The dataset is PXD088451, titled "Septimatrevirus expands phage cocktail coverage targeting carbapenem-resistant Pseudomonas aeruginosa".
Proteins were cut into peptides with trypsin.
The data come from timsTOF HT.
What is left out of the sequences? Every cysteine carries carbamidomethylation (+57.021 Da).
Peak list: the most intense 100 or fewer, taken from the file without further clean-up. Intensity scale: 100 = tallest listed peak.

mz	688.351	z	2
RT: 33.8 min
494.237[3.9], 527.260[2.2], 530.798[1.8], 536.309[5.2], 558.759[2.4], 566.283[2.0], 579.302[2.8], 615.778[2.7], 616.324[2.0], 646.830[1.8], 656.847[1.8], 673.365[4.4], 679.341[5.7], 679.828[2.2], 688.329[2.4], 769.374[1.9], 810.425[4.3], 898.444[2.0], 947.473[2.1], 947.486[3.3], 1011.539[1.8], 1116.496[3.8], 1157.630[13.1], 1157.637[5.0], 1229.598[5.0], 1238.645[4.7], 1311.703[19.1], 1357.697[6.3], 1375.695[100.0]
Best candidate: M[Oxidation]APIHHHFELK
ID confidence: 0.99
Other possibilities: none close
PTMs: oxidation on M1 | Formula: C63H94N18O15S | Bonds covered: 9 of 10 | Precursor neutral mass: 1374.687 Da | Order not shown by the fragments: M1-A2
Interpreted peaks:
| m/z | ion |
|---|---|
| 494.237 | b8++ |
| 530.798 | y8++ |
| 536.309 | y4 |
| 558.759 | b9++ |
| 566.283 | b5 |
| 673.365 | y5 |
| 679.341 | precursor-H2O++ |
| 679.828 | precursor-NH3++ |
| 810.425 | y6 |
| 947.486 | y7 |
| 1116.496 | b9 |
| 1157.630 | y9 |
| 1229.598 | b10 |
| 1375.695 | precursor |